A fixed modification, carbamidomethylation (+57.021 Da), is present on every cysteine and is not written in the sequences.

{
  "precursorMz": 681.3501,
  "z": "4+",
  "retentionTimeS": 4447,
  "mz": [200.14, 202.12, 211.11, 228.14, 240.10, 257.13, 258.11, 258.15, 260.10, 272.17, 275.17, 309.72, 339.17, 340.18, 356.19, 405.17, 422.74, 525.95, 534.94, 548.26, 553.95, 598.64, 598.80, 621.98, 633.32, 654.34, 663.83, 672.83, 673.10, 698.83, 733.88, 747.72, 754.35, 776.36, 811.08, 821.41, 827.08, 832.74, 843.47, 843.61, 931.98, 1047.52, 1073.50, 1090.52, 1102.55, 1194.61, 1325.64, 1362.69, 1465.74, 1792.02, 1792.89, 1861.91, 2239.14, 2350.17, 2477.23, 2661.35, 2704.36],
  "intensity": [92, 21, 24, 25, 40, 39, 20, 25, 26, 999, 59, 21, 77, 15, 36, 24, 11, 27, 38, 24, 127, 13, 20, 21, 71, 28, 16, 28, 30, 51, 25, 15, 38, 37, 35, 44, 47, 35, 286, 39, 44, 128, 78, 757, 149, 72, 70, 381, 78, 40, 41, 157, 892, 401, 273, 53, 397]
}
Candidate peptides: {"QVQQPVLDRYQQHGMAPLTQEQK": "90%"}
PTMs: none; Precursor mass error: +2.1 ppm; Share of listed intensity explained: 42%; Bonds covered: 7 of 22; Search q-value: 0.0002; Measured neutral mass: 2721.371 Da
Annotated peaks: 200.14 a2 | 211.11 b2-NH3 | 228.14 b2 | 240.10 int. QE-H2O | 257.13 int. QQ | 258.11 int. QE | 258.15 y2-NH3 | 260.10 int. GMA | 275.17 y2 | 339.17 b3-NH3 | 356.19 b3 | 633.32 y5 | 733.88 b12-NH3^2 | 843.47 y7 | 1102.55 y10 | 1465.74 b12-H2O | 1861.91 b16-H2O | 2239.14 y19 | 2350.17 y20-NH3 | 2477.23 y21-H2O

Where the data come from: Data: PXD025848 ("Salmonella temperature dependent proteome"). The sample was prepared from Salmonella enterica subsp. enterica serovar Typhimurium str. 14028S. Sample details: strain: 14028s (NCTC 12023); genotype: wild type; material: whole cell lysate; treatment: growth temperature 20 °C; medium: LB medium. Proteins were proteolysed with trypsin. Mass spectrometer: Q Exactive.